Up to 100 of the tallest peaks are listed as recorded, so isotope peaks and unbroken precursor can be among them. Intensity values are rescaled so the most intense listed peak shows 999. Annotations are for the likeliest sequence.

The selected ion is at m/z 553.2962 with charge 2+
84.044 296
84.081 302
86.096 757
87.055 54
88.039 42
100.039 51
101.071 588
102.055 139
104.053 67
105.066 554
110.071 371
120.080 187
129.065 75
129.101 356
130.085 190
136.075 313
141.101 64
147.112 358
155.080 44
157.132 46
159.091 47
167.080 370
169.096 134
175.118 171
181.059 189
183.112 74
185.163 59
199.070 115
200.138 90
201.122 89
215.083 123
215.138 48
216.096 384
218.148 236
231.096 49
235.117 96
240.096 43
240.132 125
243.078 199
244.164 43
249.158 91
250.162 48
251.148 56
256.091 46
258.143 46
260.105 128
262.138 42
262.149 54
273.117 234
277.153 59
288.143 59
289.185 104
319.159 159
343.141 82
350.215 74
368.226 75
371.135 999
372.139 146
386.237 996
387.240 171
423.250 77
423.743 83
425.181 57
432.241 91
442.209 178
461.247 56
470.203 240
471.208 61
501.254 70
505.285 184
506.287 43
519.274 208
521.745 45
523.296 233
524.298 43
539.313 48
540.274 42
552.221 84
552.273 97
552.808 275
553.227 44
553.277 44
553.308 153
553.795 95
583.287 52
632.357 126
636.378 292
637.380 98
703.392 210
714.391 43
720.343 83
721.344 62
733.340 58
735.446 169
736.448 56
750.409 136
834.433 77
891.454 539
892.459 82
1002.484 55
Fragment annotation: y1 +K (147.11) | y2 +A (218.15) | y3 +A (289.19) | y4 +P (386.24) | y5 +H (523.30) | y5^2+ (262.15) | y6 +L (636.38) | y7 +V (735.45) | y7^2+ (368.23) | b2 +(-17.03)-QM (243.08) | b3 +Q (371.14) | b4 +V (470.20) | b5 +L (583.29) | b6 +H (720.34) | y1-H2O (129.10) | y1-NH3 (130.09) | y2-H2O (200.14) | y2-NH3 (201.12) | y8-NH3^2+ (423.74) | a1 (84.04) | a2 (215.08) | a3 (343.14) | a4 (442.21) | internal-PA-CO (141.10) | internal-PA (169.10) | internal-HP (235.12) | internal-PAA (240.13) | internal-LH (251.15) | internal-MQ (260.11) | internal-VLH (350.22) | immonium K-NH3 (84.08) | immonium L/I (86.10) | immonium Q (101.07) | immonium M (104.05) | immonium H (110.07) | b3 isotope (372.14) | y4 isotope (387.24) | b4 isotope (471.21) | y5 isotope (524.30) | y6 isotope (637.38) | b6 isotope (721.34) | y7 isotope (736.45)
Peptide candidates: {"(-17.03)-QMQVLHPAAK": 0.99}
Mods: cyclisation to pyroglutamate on the N-terminus | Monoisotopic mass: 1104.5750 Da | Precursor error: +2.6 ppm | Bond coverage: 8 of 9 | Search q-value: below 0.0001 | Organism: Sparus aurata | Observed mass: 1104.578 Da | Residues whose order the peaks leave open: Q1-M2
Probably co-isolated: SQGMALSLGDK, charge 2, m/z 553.78; its peaks: b2 (216.10) | y2 (262.14) | b3 (273.12) | y3 (319.16) | y4 (432.24) | y5 (519.27) | y6 (632.36) | y7 (703.39) | y8 (834.43) | y9 (891.45)

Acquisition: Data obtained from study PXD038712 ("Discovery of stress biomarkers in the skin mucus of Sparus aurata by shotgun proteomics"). Sampled organism(s): Sparus aurata. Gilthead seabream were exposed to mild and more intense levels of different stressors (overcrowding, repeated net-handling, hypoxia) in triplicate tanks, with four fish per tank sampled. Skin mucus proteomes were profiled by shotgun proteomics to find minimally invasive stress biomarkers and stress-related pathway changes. Sample details: material: skin mucus; treatment: repeated net-handling. For digestion, trypsin was used. The mass spectrometer was Q Exactive.